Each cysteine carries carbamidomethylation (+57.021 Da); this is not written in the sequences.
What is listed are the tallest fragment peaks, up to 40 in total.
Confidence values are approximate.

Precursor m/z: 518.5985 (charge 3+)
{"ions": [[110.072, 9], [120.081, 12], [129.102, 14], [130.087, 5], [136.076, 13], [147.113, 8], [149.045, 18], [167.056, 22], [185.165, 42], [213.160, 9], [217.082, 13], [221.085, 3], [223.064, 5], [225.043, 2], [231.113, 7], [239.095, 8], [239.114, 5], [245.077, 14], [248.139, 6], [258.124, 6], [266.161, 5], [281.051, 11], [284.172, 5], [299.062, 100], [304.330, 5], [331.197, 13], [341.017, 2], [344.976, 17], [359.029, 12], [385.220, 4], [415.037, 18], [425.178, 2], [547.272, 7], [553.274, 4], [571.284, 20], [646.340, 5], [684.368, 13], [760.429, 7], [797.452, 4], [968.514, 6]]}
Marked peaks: 185.165 -> a2+ | 571.284 -> y5+ | 129.102 -> y1-H2O+ | 684.368 -> y6+ | 110.072 -> imm H | 213.160 -> b2+ | 147.113 -> y1+ | 968.514 -> y9+ | 284.172 -> y2+ | 130.087 -> y1-NH3+ | 266.161 -> y2-H2O+ | 797.452 -> y7+ | 385.220 -> y3+ | 553.274 -> y5-H2O+ | 425.178 -> int. GETH
Proposed peptides:
- LVDEEGNLIGETHK (99%)
Calculated mass: 1552.7733 Da
Precursor error: +0.2 ppm
Backbone bonds with an ion: 8 of 13
Observed mass: 1552.774 Da
Order not fixed by the main ion series: L1-V2, D3-E5, G6-N7, G10-E11

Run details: Proteins were subjected to digestion with trypsin. Data were collected on Q Exactive.